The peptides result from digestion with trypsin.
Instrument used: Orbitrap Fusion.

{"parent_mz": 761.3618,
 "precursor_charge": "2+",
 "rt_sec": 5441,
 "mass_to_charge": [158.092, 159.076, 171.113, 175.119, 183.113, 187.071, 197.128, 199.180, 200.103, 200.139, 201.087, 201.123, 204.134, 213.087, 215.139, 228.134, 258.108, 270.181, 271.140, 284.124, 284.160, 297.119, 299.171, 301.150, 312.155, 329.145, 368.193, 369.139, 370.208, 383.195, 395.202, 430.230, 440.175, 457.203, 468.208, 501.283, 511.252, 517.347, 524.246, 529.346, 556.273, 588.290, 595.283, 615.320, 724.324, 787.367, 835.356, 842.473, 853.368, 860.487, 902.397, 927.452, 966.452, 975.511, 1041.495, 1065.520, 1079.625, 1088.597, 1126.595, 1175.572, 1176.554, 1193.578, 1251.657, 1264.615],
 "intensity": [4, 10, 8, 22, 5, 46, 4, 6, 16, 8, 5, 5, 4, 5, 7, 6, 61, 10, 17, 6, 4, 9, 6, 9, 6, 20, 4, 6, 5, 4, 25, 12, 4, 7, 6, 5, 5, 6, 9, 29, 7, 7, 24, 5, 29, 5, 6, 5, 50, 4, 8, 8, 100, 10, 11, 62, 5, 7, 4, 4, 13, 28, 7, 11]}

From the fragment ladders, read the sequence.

Taking the precursor at m/z 761.3618 with its charge of 2+, we get a neutral mass of 1520.709 Da.

y series, read from the C-terminus, starting from water plus a proton (19.018):
y1 175.119: +156.101 = R
y3 395.202: +220.083 = a gap that may be G + Y (this step gives no order)
y4 524.246: +129.044 = E
y5 595.283: +71.037 = A
y6 724.324: +129.041 = E
y7 853.368: +129.044 = E
y8 966.452: +113.084 = L/I
y9 1065.520: +99.068 = V
y10 1193.578: +128.058 = Q
y11 1264.615: +71.037 = A
MH+ minus the last y ion: 257.10 = a gap that may be A + W, or C(+57.02) + P, or E + Q (this step gives no order)

b series from the N-terminal end, starting value H+ (1.007):
b? 187.071: +186.064 = a gap that may be W, or A + D, or E + G (this step gives no order)
b? 258.108: +71.037 = A
b? 329.145: +71.037 = A
b? 457.203: +128.058 = Q
b? 556.273: +99.070 = V

From these steps alone: [gap 186.064]AAQVLEEAE[gap 220.083]R. Each L may be isoleucine.

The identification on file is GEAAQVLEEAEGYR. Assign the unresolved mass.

186.064: GE, 186.064 by calculation
220.083: GY, 220.085 by calculation
Calculated mass 1520.711 Da; observed 1520.709 Da.

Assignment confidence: firm
Peak annotations:
158.092 y1-NH3
159.076 a2
175.119 y1
187.071 b2
200.103 int AQ
200.139 int QV-CO
201.087 int EA
228.134 int QV
258.108 b3
271.140 int AAQ
299.171 int AQV
301.150 a4
329.145 b4
370.208 int AAQV
395.202 y3
440.175 b5-NH3
457.203 b5
524.246 y4
556.273 b6
588.290 y10-H2O++
595.283 y5
724.324 y6
835.356 y7-H2O
853.368 y7
966.452 y8
1065.520 y9
1175.572 y10-H2O
1176.554 y10-NH3
1193.578 y10
1264.615 y11